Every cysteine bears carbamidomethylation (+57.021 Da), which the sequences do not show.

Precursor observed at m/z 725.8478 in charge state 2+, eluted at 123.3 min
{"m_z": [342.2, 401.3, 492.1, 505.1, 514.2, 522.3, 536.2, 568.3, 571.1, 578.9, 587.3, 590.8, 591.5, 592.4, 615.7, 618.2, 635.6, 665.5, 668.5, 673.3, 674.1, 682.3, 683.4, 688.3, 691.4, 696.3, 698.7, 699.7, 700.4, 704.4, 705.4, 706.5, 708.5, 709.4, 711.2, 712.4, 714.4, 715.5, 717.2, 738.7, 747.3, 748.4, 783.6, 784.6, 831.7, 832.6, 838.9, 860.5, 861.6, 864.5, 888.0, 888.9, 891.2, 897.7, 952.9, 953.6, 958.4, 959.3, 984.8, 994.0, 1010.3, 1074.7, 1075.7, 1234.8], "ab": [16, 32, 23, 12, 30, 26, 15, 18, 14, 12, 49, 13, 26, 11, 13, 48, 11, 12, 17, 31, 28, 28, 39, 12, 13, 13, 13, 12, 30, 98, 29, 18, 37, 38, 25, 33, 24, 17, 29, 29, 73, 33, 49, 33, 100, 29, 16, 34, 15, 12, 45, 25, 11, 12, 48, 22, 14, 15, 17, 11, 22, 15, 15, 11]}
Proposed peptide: [Carbamyl]-YGLDVLCPVDEK (prob. 30%)
Measured neutral mass: 1449.681 Da
Interpreted peaks:
492.1 b4
587.3 y5
591.5 b5
592.4 b5 isotope
704.4 b6
705.4 b6 isotope
747.3 y6
748.4 y6 isotope
860.5 y7
861.6 y7 isotope
864.5 b7
959.3 y8
1074.7 y9

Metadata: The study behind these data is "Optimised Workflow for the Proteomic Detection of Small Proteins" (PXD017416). The biological material was derived from Bacillus subtilis subsp. subtilis str. 168. Conditions of this sample: strain: 168 trp+; material: cells; extract: Lys-C digest; method: LTQ Orbitrap Elite, CID. Precursor fragmentation: CID. The fragment scans are low resolution (about ±0.5 m/z).